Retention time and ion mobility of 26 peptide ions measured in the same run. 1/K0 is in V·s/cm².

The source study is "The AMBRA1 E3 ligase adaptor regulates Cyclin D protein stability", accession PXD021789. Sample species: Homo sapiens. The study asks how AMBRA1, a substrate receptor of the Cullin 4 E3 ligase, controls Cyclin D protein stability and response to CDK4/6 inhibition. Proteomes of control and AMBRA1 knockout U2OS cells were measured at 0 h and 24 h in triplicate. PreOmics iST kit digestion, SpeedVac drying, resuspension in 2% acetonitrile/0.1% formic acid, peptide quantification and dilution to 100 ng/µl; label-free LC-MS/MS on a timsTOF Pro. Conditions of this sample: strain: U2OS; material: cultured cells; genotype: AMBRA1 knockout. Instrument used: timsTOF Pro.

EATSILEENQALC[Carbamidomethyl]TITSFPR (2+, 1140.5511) RT 29.1 min; 1/K0 = 1.240
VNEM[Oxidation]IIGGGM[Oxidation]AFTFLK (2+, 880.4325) RT 26.9 min; 1/K0 = 1.115
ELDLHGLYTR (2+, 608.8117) RT 17.9 min; 1/K0 = 0.947
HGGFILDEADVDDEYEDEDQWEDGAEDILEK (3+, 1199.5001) RT 29.8 min; 1/K0 = 1.103
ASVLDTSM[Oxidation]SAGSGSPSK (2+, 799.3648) RT 8.6 min; 1/K0 = 1.038
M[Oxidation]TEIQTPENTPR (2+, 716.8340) RT 9.5 min; 1/K0 = 0.965
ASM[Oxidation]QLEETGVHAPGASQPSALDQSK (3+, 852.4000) RT 14.3 min; 1/K0 = 0.989
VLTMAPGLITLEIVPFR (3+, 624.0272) RT 38.7 min; 1/K0 = 0.973
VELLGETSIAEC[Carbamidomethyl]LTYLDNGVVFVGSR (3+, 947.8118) RT 38.0 min; 1/K0 = 1.139
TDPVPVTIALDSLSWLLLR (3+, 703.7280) RT 47.1 min; 1/K0 = 0.974
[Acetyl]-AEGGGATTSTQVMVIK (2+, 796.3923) RT 17.1 min; 1/K0 = 1.106
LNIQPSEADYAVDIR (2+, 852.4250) RT 21.4 min; 1/K0 = 1.141
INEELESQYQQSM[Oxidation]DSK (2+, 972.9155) RT 12.0 min; 1/K0 = 1.109
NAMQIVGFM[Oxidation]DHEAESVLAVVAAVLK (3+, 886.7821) RT 44.0 min; 1/K0 = 1.112
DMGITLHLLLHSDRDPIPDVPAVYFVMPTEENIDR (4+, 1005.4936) RT 37.8 min; 1/K0 = 1.020
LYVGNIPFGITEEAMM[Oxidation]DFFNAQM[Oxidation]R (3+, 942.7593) RT 42.2 min; 1/K0 = 1.093
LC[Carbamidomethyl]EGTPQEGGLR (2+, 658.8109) RT 9.3 min; 1/K0 = 0.947
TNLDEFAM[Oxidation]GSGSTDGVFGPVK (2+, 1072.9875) RT 23.3 min; 1/K0 = 1.213
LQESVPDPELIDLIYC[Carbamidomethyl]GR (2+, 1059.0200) RT 32.6 min; 1/K0 = 1.197
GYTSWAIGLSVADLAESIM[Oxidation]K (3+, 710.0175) RT 37.4 min; 1/K0 = 0.927
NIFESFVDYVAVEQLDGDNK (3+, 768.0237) RT 37.6 min; 1/K0 = 0.991
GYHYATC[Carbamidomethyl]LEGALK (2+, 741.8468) RT 16.8 min; 1/K0 = 1.024
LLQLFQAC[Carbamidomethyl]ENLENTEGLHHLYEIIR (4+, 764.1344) RT 32.4 min; 1/K0 = 1.011
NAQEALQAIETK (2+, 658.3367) RT 16.2 min; 1/K0 = 0.951
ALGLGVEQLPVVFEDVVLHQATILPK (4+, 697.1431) RT 42.6 min; 1/K0 = 0.948
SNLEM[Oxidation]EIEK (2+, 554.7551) RT 10.6 min; 1/K0 = 0.892